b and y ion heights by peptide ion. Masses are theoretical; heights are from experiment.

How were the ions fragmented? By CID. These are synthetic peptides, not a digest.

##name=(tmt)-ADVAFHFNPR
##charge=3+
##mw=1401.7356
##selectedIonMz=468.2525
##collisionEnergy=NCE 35
| Product m/z | rel_int | label |
| --- | --- | --- |
| 533.283 | 999 | y4 |
| 733.408 | 599 | b5 |
| 416.234 | 539 | b2 |
| 335.675 | 519 | y5 2+ |
| 494.262 | 500 | y8 2+ |
| 435.737 | 460 | b6 2+ |
| 586.340 | 460 | b4 |
| 670.342 | 310 | y5 |
| 409.209 | 230 | y6 2+ |
| 386.215 | 190 | y3 |
| 515.303 | 140 | b3 |
| 566.293 | 90 | b8 2+ |
| 272.172 | 80 | y2 |
| 509.271 | 80 | b7 2+ |
| 817.410 | 60 | y6 |
| 444.727 | 50 | y7 2+ |
| 175.119 | 30 | y1 |
| 614.819 | 20 | b9 2+ |

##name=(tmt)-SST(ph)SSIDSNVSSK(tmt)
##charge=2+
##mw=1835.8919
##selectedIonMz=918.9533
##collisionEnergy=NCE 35
| Product m/z | rel_int | label |
| --- | --- | --- |
| 850.483 | 999 | y6 |
| 1252.658 | 699 | y10 |
| 987.423 | 450 | b7 |
| 965.510 | 240 | y7 |
| 550.340 | 200 | y3 |
| 376.276 | 180 | y1 |
| 872.396 | 180 | b6 |
| 1165.626 | 150 | y9 |
| 463.308 | 120 | y2 |
| 649.408 | 100 | y4 |
| 763.451 | 100 | y5 |
| 1078.594 | 100 | y8 |
| 585.248 | 80 | b3 |
| 626.833 | 80 | y10 2+ |
| 1287.567 | 60 | b10 |
| 317.202 | 50 | b1 |
| 404.234 | 50 | b2 |
| 759.312 | 40 | b5 |
| 1074.455 | 40 | b8 |
| 1188.498 | 40 | b9 |
| 539.801 | 30 | y8 2+ |
| 672.280 | 20 | b4 |
| 1461.631 | 20 | b12 |
| 717.340 | 10 | y11 2+ |
| 1374.599 | 10 | b11 |

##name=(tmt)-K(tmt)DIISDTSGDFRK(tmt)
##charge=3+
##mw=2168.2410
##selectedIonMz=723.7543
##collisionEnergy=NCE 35
| Product m/z | rel_int | label |
| --- | --- | --- |
| 520.290 | 999 | y7 2+ |
| 340.226 | 803 | y3 2+ |
| 702.455 | 608 | b2 |
| 1130.682 | 478 | b6 |
| 679.445 | 315 | y3 |
| 1490.810 | 271 | b10 |
| 376.276 | 250 | y1 |
| 745.909 | 228 | b10 2+ |
| 351.731 | 206 | b2 2+ |
| 734.404 | 206 | y11 2+ |
| 565.845 | 163 | b6 2+ |
| 897.494 | 130 | b12 2+ |
| 791.917 | 109 | y12 2+ |
| 1039.573 | 87 | y7 |
| 408.273 | 76 | b3 2+ |
| 688.395 | 76 | b9 2+ |
| 819.443 | 65 | b11 2+ |
| 928.623 | 65 | b4 |
| 532.377 | 54 | y2 |
| 587.428 | 54 | b1 |
| 464.815 | 43 | b4 2+ |
| 577.804 | 43 | y8 2+ |
| 616.369 | 43 | b7 2+ |
| 815.539 | 43 | b3 |
| 659.885 | 33 | b8 2+ |
| 677.862 | 33 | y10 2+ |
| 1241.632 | 33 | y9 |
| 426.250 | 22 | y5 2+ |
| 469.766 | 22 | y6 2+ |
| 508.331 | 22 | b5 2+ |
| 621.320 | 22 | y9 2+ |
| 851.494 | 22 | y5 |
| 938.526 | 22 | y6 |
| 1354.716 | 22 | y10 |
| 1467.800 | 22 | y11 |
| 266.692 | 11 | y2 2+ |
| 294.218 | 11 | b1 2+ |
| 397.740 | 11 | y4 2+ |
| 1015.655 | 11 | b5 |
| 1318.762 | 11 | b8 |

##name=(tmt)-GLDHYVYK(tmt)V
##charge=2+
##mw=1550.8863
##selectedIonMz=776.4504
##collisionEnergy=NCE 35
| Product m/z | rel_int | label |
| --- | --- | --- |
| 515.303 | 999 | b3 |
| 1037.598 | 909 | y6 |
| 717.911 | 619 | b8 2+ |
| 638.407 | 200 | y3 |
| 737.476 | 190 | y4 |
| 900.539 | 160 | y5 |
| 815.425 | 130 | b5 |
| 652.362 | 120 | b4 |
| 914.493 | 120 | b6 |
| 475.344 | 110 | y2 |
| 400.276 | 80 | b2 |
| 1152.625 | 70 | y7 |
| 1077.557 | 60 | b7 |
| 287.192 | 50 | b1 |
| 457.750 | 20 | b6 2+ |
| 519.303 | 20 | y6 2+ |
| 1265.709 | 20 | y8 |
| 576.816 | 10 | y7 2+ |
| 633.358 | 10 | y8 2+ |